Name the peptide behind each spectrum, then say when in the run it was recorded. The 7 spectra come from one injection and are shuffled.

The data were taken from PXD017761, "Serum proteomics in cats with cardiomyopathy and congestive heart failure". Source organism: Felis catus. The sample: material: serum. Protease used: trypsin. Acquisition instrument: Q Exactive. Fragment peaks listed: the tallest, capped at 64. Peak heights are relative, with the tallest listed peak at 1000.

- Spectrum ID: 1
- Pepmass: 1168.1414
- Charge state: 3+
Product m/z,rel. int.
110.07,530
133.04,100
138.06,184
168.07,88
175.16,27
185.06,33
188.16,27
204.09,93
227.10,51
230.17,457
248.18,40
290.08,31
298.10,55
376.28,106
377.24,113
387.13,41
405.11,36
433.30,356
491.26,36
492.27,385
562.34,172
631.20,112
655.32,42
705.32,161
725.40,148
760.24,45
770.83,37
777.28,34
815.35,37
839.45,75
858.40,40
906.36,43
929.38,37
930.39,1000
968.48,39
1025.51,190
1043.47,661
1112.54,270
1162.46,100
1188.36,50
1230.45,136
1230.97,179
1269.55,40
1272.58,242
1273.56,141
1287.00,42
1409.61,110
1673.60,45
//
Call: [TMT6plex]-FDYC[Carbamidomethyl]DIPEC[Carbamidomethyl]EDEC[Carbamidomethyl]MHC[Carbamidomethyl]SGENYEGK[TMT6plex]
Probability: 0.99
Peak labels:
| m/z | ion |
|---|---|
| 376.28 | y1 |
| 433.30 | y2 |
| 562.34 | y3 |
| 725.40 | y4 |
| 839.45 | y5 |
| 968.48 | y6 |
| 1025.51 | y7 |
| 1112.54 | y8 |
| 1272.58 | y9 |
| 1409.61 | y10 |
| 705.32 | y10(2+) |
| 770.83 | y11(2+) |
| 1230.45 | y18(2+) |
| 1287.00 | y19(2+) |
| 377.24 | b1 |
| 492.27 | b2 |
| 655.32 | b3 |
| 815.35 | b4 |
| 930.39 | b5 |
| 1043.47 | b6 |
| 1269.55 | b8 |
| 906.36 | y13-H2O(2+) |
| 1162.46 | parent-NH3(3+) |
| 227.10 | internal PE |
| 290.08 | internal EC[Carbamidomethyl] |
| 298.10 | internal HC[Carbamidomethyl] |
| 387.13 | internal PEC[Carbamidomethyl] |
| 405.11 | internal C[Carbamidomethyl]ED |
| 631.20 | internal PEC[Carbamidomethyl]ED |
| 760.24 | internal PEC[Carbamidomethyl]EDE |
| 110.07 | imm. H |
| 133.04 | imm. C(cam) |
| 230.17 | intact tag |
Recorded at 78.5 min

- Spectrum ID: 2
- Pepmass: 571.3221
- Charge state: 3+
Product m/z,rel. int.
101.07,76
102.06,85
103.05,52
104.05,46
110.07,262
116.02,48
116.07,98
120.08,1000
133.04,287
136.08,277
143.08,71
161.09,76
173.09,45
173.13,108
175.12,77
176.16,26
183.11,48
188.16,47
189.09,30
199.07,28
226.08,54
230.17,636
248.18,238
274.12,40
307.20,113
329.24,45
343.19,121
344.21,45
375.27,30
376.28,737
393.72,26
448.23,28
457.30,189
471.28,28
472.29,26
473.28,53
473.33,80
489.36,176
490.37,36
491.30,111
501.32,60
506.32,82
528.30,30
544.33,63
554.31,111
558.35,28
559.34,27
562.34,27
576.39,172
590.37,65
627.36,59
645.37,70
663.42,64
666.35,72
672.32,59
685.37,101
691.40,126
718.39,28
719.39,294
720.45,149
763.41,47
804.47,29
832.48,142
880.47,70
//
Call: [TMT6plex]-GPSTFLC[Carbamidomethyl]GSSLK[TMT6plex]
Probability: 0.99
Peak labels:
| m/z | ion |
|---|---|
| 376.28 | y1 |
| 489.36 | y2 |
| 576.39 | y3 |
| 663.42 | y4 |
| 720.45 | y5 |
| 880.47 | y6 |
| 471.28 | b3 |
| 719.39 | b5 |
| 832.48 | b6 |
| 554.31 | b4-H2O |
| 691.40 | a5 |
| 120.08 | imm. F |
| 133.04 | imm. C(cam) |
| 230.17 | intact tag |
Recorded at 81.4 min

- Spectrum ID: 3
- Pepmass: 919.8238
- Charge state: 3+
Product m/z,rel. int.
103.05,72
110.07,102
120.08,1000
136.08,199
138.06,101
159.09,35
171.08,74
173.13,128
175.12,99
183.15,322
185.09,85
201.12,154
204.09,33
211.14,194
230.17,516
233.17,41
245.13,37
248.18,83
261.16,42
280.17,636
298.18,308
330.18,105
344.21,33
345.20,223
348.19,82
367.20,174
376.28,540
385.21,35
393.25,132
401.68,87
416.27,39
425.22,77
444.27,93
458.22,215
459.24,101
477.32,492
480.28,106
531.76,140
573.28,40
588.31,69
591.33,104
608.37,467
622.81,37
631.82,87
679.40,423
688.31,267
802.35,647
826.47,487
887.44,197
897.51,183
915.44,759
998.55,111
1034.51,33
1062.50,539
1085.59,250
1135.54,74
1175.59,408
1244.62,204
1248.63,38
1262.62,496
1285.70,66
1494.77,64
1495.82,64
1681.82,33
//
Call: [TMT6plex]-NDNDNIFLSPLSISTAFAMTK[TMT6plex]
Probability: 0.99
Peak labels:
| m/z | ion |
|---|---|
| 376.28 | y1 |
| 477.32 | y2 |
| 608.37 | y3 |
| 679.40 | y4 |
| 826.47 | y5 |
| 897.51 | y6 |
| 998.55 | y7 |
| 1085.59 | y8 |
| 1285.70 | y10 |
| 344.21 | b1 |
| 459.24 | b2 |
| 573.28 | b3 |
| 688.31 | b4 |
| 802.35 | b5 |
| 915.44 | b6 |
| 1062.50 | b7 |
| 1175.59 | b8 |
| 1262.62 | b9 |
| 591.33 | y3-NH3 |
| 1244.62 | b9-H2O |
| 887.44 | a6 |
| 1034.51 | a7 |
| 173.13 | internal LS-CO |
| 183.15 | internal PL-CO |
| 185.09 | internal SP |
| 201.12 | internal LS |
| 211.14 | internal PL |
| 233.17 | internal IF-CO |
| 261.16 | internal IF |
| 280.17 | internal LSP-H2O |
| 298.18 | internal LSP |
| 330.18 | internal FLS-H2O |
| 348.19 | internal FLS |
| 385.21 | internal SPLS |
| 120.08 | imm. F |
| 230.17 | intact tag |
Recorded at 116.5 min

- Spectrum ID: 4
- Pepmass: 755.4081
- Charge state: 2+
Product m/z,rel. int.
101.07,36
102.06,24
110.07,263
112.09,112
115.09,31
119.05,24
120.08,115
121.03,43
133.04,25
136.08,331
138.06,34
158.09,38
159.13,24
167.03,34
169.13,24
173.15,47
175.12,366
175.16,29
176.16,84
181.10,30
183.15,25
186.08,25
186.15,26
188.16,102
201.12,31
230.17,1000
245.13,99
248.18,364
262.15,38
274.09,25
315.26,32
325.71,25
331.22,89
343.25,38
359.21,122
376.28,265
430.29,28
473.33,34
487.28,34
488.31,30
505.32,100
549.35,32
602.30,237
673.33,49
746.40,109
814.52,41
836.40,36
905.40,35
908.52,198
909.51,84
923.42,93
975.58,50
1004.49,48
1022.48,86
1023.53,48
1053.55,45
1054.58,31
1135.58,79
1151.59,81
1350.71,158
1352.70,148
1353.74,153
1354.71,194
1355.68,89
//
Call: [TMT6plex]-EQDAYSVLISR
Probability: 0.99
Peak labels:
| m/z | ion |
|---|---|
| 175.12 | y1 |
| 262.15 | y2 |
| 908.52 | y8 |
| 1151.59 | y10 |
| 359.21 | b1 |
| 602.30 | b3 |
| 673.33 | b4 |
| 836.40 | b5 |
| 1135.58 | b8 |
| 158.09 | y1-NH3 |
| 245.13 | y2-NH3 |
| 1004.49 | b7-H2O |
| 331.22 | a1 |
| 746.40 | parent-H2O(2+) |
| 101.07 | imm. Q |
| 102.06 | imm. E |
| 112.09 | imm. R-NH3 |
| 136.08 | imm. Y |
| 230.17 | intact tag |
Recorded at 77.7 min

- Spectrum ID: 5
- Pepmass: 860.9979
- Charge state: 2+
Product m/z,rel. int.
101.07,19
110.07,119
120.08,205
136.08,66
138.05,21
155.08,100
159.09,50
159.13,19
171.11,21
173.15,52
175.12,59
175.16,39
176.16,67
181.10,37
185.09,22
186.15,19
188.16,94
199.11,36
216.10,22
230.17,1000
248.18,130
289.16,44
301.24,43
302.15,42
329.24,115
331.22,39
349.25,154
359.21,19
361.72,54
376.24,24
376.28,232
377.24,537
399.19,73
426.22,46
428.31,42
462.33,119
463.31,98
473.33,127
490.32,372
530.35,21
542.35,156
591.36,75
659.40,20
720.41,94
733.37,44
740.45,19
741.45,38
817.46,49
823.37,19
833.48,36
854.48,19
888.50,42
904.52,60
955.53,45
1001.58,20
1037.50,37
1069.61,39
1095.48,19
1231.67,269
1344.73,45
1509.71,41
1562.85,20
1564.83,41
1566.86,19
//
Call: [TMT6plex]-FIPTEAIEQSK[TMT6plex]
Probability: 0.99
Peak labels:
| m/z | ion |
|---|---|
| 376.28 | y1 |
| 463.31 | y2 |
| 591.36 | y3 |
| 720.41 | y4 |
| 833.48 | y5 |
| 904.52 | y6 |
| 1231.67 | y9 |
| 377.24 | b1 |
| 490.32 | b2 |
| 817.46 | b5 |
| 888.50 | b6 |
| 1001.58 | b7 |
| 349.25 | a1 |
| 462.33 | a2 |
| 171.11 | internal PT-CO |
| 181.10 | internal PT-H2O |
| 199.11 | internal PT |
| 216.10 | internal QS |
| 399.19 | internal PTEA |
| 101.07 | imm. Q |
| 120.08 | imm. F |
| 230.17 | intact tag |
Recorded at 84.4 min

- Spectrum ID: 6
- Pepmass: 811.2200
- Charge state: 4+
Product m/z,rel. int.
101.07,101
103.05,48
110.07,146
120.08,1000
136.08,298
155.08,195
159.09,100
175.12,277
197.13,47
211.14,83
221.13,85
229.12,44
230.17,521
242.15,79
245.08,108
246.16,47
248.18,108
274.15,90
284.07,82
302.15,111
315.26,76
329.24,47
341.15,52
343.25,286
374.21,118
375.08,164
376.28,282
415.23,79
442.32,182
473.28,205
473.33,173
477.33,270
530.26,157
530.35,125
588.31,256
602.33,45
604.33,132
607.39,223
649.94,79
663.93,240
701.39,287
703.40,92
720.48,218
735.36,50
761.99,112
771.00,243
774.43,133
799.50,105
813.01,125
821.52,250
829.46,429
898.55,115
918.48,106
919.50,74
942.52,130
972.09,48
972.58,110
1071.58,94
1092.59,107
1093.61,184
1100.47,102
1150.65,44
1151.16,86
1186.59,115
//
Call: [TMT6plex]-IVPGK[TMT6plex]PYILTTPGFLDEIQLDVQAR
Probability: 0.99
Peak labels:
| m/z | ion |
|---|---|
| 175.12 | y1 |
| 246.16 | y2 |
| 374.21 | y3 |
| 473.28 | y4 |
| 588.31 | y5 |
| 701.39 | y6 |
| 829.46 | y7 |
| 415.23 | y7(2+) |
| 942.52 | y8 |
| 1071.58 | y9 |
| 1186.59 | y10 |
| 343.25 | b1 |
| 442.32 | b2 |
| 477.33 | b5(2+) |
| 607.39 | b7(2+) |
| 663.93 | b8(2+) |
| 720.48 | b9(2+) |
| 771.00 | b10(2+) |
| 821.52 | b11(2+) |
| 898.55 | b13(2+) |
| 972.09 | b14(2+) |
| 1150.65 | b17(2+) |
| 761.99 | b10-H2O(2+) |
| 813.01 | b11-NH3(2+) |
| 315.26 | a1 |
| 155.08 | internal PG |
| 197.13 | internal VP |
| 229.12 | internal LD |
| 242.15 | internal IQ |
| 245.08 | internal DE |
| 302.15 | internal PGF |
| 530.26 | internal PGFLD |
| 101.07 | imm. Q |
| 120.08 | imm. F |
| 136.08 | imm. Y |
| 230.17 | intact tag |
| 1151.16 | b17(2+) 13C |
Recorded at 106.6 min

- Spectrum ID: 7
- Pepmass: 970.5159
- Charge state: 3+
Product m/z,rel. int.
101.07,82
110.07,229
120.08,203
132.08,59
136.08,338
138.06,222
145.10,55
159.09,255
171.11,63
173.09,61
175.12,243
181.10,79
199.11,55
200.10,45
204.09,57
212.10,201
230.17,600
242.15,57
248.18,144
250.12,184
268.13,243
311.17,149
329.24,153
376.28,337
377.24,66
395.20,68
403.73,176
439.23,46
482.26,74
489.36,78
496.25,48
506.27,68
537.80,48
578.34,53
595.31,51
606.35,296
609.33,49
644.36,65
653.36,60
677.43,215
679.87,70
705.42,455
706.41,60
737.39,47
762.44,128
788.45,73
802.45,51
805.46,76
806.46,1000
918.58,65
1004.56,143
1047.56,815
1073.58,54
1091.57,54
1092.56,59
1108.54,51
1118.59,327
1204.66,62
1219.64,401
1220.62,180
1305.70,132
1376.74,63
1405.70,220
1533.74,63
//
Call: [TMT6plex]-FTQVTPTSLTAQWTAPNVQLTGYR
Probability: 0.99
Peak labels:
| m/z | ion |
|---|---|
| 175.12 | y1 |
| 395.20 | y3 |
| 496.25 | y4 |
| 609.33 | y5 |
| 737.39 | y6 |
| 1047.56 | y9 |
| 1118.59 | y10 |
| 1219.64 | y11 |
| 1405.70 | y12 |
| 377.24 | b1 |
| 606.35 | b3 |
| 705.42 | b4 |
| 806.46 | b5 |
| 1004.56 | b7 |
| 1204.66 | b9 |
| 1305.70 | b10 |
| 1376.74 | b11 |
| 788.45 | b5-H2O |
| 1073.58 | b8-H2O |
| 578.34 | a3 |
| 145.10 | internal TA-CO |
| 171.11 | internal TP-CO |
| 173.09 | internal TA |
| 181.10 | internal TP-H2O |
| 199.11 | internal TP |
| 200.10 | internal AQ |
| 212.10 | internal PN |
| 242.15 | internal QL |
| 311.17 | internal PNV |
| 439.23 | internal PNVQ |
| 653.36 | internal PNVQLT |
| 101.07 | imm. Q |
| 120.08 | imm. F |
| 136.08 | imm. Y |
| 159.09 | imm. W |
| 230.17 | intact tag |
Recorded at 99.0 min